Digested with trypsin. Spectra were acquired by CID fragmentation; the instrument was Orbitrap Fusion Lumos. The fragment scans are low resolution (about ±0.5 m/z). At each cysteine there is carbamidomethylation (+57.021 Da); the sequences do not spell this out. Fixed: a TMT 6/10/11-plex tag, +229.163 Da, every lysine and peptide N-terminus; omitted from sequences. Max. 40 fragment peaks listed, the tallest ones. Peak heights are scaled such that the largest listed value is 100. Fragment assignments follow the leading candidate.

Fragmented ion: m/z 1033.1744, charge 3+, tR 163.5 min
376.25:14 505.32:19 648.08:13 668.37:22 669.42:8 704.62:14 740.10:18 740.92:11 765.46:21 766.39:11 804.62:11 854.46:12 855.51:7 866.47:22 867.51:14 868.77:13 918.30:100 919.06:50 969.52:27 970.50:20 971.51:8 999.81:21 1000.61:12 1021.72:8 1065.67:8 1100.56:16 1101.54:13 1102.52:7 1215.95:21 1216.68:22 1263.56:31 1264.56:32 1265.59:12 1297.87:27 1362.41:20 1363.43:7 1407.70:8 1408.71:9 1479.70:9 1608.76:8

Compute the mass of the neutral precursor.
3096.501 Da, the result of (m/z minus 1.00728) times 3.

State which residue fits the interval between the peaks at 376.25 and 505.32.
The distance between the peaks is 129.07, which fits the residue mass of glutamate (E), 129.04.

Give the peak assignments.
376.25 [y1], 505.32 [y2], 668.37 [y3], 854.46 [y4], 969.52 [y5], 1100.56 [y6], 1263.56 [y7], 765.46 [b4], 866.47 [b5], 1407.70 [b10], 704.62 [b10²⁺], 740.10 [b11²⁺], 804.62 [b12²⁺], 868.77 [b13²⁺], 918.30 [b14²⁺], 999.81 [b15²⁺], 1215.95 [b18²⁺], 669.42 [y3 M+1], 766.39 [b4 M+1], 855.51 [y4 M+1], 867.51 [b5 M+1], 970.50 [y5 M+1], 1101.54 [y6 M+1]

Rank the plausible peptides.
CVYITPMEALAEQVYMDWYEK
ID confidence: 0.99